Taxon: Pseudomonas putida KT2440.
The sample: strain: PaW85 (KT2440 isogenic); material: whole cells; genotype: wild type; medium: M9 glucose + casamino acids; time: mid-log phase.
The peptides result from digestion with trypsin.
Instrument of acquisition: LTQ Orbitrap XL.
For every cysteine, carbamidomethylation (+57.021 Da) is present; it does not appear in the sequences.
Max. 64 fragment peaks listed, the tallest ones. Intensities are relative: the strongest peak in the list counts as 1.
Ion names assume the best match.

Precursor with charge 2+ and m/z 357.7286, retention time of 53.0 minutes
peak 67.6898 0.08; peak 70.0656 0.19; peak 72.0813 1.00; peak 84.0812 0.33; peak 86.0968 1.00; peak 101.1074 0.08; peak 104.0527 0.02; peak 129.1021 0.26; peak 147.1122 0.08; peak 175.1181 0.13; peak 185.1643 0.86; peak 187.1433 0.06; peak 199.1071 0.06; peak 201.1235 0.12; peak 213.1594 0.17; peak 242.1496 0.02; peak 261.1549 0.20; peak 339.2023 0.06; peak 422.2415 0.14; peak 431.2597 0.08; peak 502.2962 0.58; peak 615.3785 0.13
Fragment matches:
Imm-L/I: 86.0968
Imm-V: 72.0813
a(2)+: 185.1643
y(5)+: 502.2962
Imm-K-NH3: 84.0812
y(1)-H2O+: 129.1021
y(2)+: 261.1549
b(2)+: 213.1594
y(6)+: 615.3785
y(1)+: 147.1122
y(4)+: 431.2597
Imm-K: 101.1074
internal LAG: 242.1496
Assignment: VLAGLNK
Estimated probability: 99%
Matched intensity: 85%
Cleavages seen: 5 of 6
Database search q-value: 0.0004
Source protein: Malonyl CoA-acyl carrier protein transacylase (fabD, Q88LL7)
Position in protein: 281-287
Organism: Pseudomonas putida
Neutral mass: 713.443 Da
Order not fixed by the main ion series: G4-L5